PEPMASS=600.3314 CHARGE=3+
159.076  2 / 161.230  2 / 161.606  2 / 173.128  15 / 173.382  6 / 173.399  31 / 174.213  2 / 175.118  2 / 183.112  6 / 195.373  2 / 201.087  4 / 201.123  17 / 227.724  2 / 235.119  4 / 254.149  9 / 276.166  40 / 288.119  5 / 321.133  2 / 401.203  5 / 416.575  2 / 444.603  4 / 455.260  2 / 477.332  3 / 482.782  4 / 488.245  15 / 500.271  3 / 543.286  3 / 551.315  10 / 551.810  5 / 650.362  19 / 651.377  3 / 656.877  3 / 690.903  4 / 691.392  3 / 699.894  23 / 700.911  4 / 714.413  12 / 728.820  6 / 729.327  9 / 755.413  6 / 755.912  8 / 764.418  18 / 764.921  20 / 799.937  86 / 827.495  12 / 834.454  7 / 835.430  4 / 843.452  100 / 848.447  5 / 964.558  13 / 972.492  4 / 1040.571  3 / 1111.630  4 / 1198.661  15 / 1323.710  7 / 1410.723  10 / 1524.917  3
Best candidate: ISAEVTPHHLLLPDTR
Probability correct: 99%
Modifications: none; Elemental formula: C80H131N23O24; Bonds covered: 13 of 15; Protein's organism: Ferrimicrobium acidiphilum; Order not shown by the fragments: T6-P7, P13-D14
Fragment ions: 175.118 (y_1), 276.166 (y_2), 488.245 (y_4), 714.413 (y_6), 827.495 (y_7), 964.558 (y_8), 482.782 (y_8 2+), 551.315 (y_9 2+), 650.362 (y_11 2+), 699.894 (y_12 2+), 764.418 (y_13 2+), 799.937 (y_14 2+), 843.452 (y_15 2+), 201.123 (b_2), 401.203 (b_4), 500.271 (b_5), 835.430 (b_8), 972.492 (b_9), 543.286 (b_10 2+), 1198.661 (b_11), 755.413 (y_13-H2O 2+), 834.454 (y_15-H2O 2+), 183.112 (b_2-H2O), 254.149 (b_3-H2O), 173.128 (a_2), 159.076 (internal SA), 201.087 (internal AE), 235.119 (internal PH), 288.119 (internal SAE), 755.912 (y_13-H2O 2+ M+1), 764.921 (y_13 2+ M+1)

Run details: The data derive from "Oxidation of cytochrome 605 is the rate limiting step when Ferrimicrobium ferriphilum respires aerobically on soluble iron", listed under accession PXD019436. Taxon: Ferrimicrobium acidiphilum DSM 19497. Sample details: run type: fraction series; strain: DSM 19497; material: cells; fraction: basic reverse phase fraction 11. Digestion enzyme: trypsin. The measurements used Orbitrap Fusion as the mass spectrometer and HCD for fragmentation.